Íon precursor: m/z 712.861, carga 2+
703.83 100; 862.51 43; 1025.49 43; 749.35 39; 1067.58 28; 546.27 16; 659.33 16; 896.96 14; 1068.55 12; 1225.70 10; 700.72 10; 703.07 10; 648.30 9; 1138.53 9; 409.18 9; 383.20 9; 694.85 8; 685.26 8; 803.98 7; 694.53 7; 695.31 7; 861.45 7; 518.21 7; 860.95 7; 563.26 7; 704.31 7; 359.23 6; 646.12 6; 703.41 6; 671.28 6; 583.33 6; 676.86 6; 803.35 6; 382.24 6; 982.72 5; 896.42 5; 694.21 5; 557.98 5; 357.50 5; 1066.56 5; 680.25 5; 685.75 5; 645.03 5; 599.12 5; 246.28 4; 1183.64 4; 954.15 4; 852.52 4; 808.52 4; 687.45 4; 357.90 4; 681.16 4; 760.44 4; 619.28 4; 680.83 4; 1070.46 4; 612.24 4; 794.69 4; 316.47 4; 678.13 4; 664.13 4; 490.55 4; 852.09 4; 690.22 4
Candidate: QASIYITC[+57.0215]ELAR [99%]
Molecular formula: C61H101N17O20S
Cleavages seen: 8 of 11
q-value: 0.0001
From protein: PCI domain-containing protein (AB1Y20_021161, A0AB34JKR1)
Protein positions: 114-125
Stretches of unproven order: Q1-A2, C8-E9, A11-R12
Fragment assignments: 246.28 = y2; 359.23 = y3; 382.24 = b4-H2O; 383.20 = b4-NH3; 546.27 = b5-NH3; 563.26 = b5; 648.30 = y5; 659.33 = b6-NH3; 703.83 = precursor-H2O 2+; 749.35 = y6; 760.44 = b7-NH3; 862.51 = y7; 1025.49 = y8; 1066.56 = b9; 1138.53 = y9; 1225.70 = y10

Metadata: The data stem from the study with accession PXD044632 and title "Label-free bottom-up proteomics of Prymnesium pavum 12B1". Sample organism: Prymnesium parvum. Sample conditions: strain: 12B1; material: lyophilized cell pellet; extract: tryptic peptides (urea/SDS lysate). The digestion used trypsin. Instrument = Orbitrap Fusion; fragmentation = CID. MS2 resolution: low (0.5 m/z tolerance).